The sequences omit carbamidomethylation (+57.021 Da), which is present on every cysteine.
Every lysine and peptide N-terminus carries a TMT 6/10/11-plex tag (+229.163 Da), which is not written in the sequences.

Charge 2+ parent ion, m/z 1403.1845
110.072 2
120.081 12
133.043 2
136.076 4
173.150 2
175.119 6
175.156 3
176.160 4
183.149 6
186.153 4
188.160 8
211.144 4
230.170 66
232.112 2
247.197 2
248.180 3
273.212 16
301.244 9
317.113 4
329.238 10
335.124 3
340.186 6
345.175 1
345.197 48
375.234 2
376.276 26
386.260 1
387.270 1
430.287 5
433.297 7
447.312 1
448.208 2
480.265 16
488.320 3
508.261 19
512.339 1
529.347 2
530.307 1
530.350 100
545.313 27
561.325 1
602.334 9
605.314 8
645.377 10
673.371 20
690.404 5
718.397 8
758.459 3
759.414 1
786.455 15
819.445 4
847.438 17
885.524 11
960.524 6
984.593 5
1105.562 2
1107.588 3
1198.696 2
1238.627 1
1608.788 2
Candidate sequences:
#1 DYPLELFMSQCYGNVNDPGK - 99%
Theoretical neutral mass: 2804.3555 Da | Mass error: -0.4 ppm | Share of listed intensity explained: 66% | Bonds covered: 13 of 19 | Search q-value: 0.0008 | Source protein: 2-oxoisovalerate dehydrogenase subunit alpha, mitochondrial (Bckdha, P50136) | Protein positions: 165-184 | Observed mass: 2804.354 Da | Order not shown by the fragments: S9-V15
Fragment assignments:
- F immonium, 120.081
- C(cam) immonium, 133.043
- Y immonium, 136.076
- int PL-CO, 183.149
- int PL, 211.144
- whole tag, 230.170
- int PLE, 340.186
- b1, 345.197
- y1, 376.276
- y2, 433.297
- a2, 480.265
- b2, 508.261
- y3-H2O, 512.339
- y3, 530.350
- b3, 605.314
- y4, 645.377
- a4, 690.404
- b4, 718.397
- y5, 759.414
- a5, 819.445
- b5, 847.438
- b6, 960.524
- b7, 1107.588
- b8, 1238.627

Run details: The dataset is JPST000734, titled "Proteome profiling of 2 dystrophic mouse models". Sample source (organism): Mus musculus. Experimental condition: strain: C57BL/6 background; material: tibialis anterior muscle; health: mixed: healthy and Duchenne muscular dystrophy models; multiplexed genotypes: wild type, mdx, mdx52 (3 mice each); fraction: IEF fraction 13. Protease used: trypsin. The instrument in this experiment was Q Exactive; ions were fragmented by HCD.